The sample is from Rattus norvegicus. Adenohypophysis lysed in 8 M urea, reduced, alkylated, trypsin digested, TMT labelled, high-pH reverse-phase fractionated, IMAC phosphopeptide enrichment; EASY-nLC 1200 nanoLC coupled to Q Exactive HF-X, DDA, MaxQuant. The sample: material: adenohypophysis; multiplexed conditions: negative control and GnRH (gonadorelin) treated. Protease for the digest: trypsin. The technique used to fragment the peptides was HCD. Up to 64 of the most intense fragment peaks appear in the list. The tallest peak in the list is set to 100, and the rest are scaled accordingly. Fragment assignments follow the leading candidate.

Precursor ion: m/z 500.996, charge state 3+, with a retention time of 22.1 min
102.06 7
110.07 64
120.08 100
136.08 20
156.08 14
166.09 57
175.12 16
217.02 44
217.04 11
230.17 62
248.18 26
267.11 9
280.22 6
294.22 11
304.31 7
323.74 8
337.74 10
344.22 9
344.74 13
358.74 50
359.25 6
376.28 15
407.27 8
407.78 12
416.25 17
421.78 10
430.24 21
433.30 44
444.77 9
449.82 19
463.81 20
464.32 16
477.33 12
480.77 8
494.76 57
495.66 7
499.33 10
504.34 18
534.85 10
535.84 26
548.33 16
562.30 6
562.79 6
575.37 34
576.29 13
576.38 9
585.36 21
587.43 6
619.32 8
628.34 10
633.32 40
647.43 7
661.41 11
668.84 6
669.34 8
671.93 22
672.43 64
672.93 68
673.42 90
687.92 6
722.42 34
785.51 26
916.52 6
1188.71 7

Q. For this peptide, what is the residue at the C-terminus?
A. Lysine, i.e. K.

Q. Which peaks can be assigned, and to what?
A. y1 376.28, y2 433.30, y3 504.34, y4 575.37, y6 785.51, b1 587.43, b1(2+) 294.22, b2(2+) 358.74, b3(2+) 407.27, b4(2+) 463.81, b5(2+) 499.33, b6(2+) 534.85, y1-NH3 359.25, imm E 102.06, cleaved tag 230.17

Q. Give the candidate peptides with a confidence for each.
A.
1) (+229.16)-K(+229.16)EPIAAGK(+229.16) [0.99]

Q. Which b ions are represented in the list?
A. b1, b2, b3, b4, b5 and b6.

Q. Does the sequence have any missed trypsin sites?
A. After K1; 1 in total.

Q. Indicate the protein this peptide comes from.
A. Microtubule-associated protein 1B (Map1b, P15205), residues 765 to 772.